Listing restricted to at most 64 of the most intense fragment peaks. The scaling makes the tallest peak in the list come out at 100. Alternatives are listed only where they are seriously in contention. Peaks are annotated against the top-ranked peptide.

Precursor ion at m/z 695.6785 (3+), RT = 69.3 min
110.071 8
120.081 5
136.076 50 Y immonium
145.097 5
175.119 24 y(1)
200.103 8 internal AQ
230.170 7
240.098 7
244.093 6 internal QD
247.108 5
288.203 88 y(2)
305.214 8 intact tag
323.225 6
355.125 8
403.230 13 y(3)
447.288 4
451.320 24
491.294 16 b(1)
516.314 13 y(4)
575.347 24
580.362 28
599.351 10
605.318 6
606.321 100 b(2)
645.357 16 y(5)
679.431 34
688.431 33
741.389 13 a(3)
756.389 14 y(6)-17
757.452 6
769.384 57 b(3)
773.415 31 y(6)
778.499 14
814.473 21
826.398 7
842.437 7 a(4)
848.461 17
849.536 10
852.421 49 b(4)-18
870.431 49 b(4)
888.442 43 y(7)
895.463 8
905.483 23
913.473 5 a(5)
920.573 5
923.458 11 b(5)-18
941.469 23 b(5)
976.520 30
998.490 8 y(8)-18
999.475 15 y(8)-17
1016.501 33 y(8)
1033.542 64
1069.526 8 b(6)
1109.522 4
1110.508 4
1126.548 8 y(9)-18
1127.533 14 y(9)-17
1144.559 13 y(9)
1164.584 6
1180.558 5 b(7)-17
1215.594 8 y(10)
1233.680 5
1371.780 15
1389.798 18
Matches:
1. [+304.2071]-WDYTAQQDQELDIR - confident, 99%
Modified residues: a TMTpro tag on the N-terminus
Calculated monoisotopic mass: 2084.0135 Da
Matched intensity: 62%
Bond coverage: 13 of 13
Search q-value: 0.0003
Organism: Rattus norvegicus
Order taken from the database: none

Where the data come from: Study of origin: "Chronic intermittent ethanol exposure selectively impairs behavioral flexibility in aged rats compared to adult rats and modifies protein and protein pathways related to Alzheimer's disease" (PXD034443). Taxonomy: Rattus norvegicus. Experimental condition: material: hippocampus; time: young adult (8 weeks old at start); tmt mix: ethanol gavage and water gavage rats; fraction: 15. Protein digestion was performed with trypsin. Acquisition instrument: Q Exactive HF.